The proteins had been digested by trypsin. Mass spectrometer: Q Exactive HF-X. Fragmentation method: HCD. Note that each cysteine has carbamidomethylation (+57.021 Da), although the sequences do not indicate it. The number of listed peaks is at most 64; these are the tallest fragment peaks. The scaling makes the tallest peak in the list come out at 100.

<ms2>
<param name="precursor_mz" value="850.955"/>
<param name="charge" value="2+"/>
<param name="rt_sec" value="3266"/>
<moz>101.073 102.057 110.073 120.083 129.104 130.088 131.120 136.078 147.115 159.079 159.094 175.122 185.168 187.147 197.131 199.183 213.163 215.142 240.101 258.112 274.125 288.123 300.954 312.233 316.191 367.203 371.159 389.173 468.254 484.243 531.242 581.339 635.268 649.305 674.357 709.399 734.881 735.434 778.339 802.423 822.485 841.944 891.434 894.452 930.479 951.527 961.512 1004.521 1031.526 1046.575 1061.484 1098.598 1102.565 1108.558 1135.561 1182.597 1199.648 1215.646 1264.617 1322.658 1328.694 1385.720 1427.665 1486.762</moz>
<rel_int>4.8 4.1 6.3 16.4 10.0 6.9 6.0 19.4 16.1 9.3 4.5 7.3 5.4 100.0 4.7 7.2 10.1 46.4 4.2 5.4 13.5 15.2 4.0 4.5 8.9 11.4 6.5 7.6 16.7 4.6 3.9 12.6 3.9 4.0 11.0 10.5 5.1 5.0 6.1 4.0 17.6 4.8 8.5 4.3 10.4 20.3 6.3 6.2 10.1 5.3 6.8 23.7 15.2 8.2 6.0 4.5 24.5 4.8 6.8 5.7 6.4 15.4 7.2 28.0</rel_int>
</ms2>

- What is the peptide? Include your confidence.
  #1 TITGETFELQLTGYK	very high, 99%

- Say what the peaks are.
  101.073 (imm(Q)), 102.057 (imm(E)), 120.083 (imm(F)), 129.104 (y1-H2O), 130.088 (y1-NH3), 136.078 (imm(Y)), 147.115 (y1), 159.079 (internal TG), 187.147 (a2), 197.131 (b2-H2O), 215.142 (b2), 288.123 (internal TGE), 316.191 (b3), 367.203 (y3), 389.173 (internal TGET), 468.254 (y4), 484.243 (b5-H2O), 581.339 (y5), 709.399 (y6), 734.881 (y13-H2O 2+), 822.485 (y7), 841.944 (parent-H2O 2+), 951.527 (y8), 1098.598 (y9), 1102.565 (b10-H2O), 1199.648 (y10), 1215.646 (b11-H2O), 1328.694 (y11), 1385.720 (y12), 1486.762 (y13)

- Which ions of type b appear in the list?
  b2 and b3.

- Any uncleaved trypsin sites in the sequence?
  Zero.

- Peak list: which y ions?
  y1, y3, y4, y5, y6, y7, y8, y9, y10, y11, y12 and y13.

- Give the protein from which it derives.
  DUF5067 domain-containing protein (CKN69_03920, A0A7Z8D010, Carnobacterium divergens), residues 45 to 59.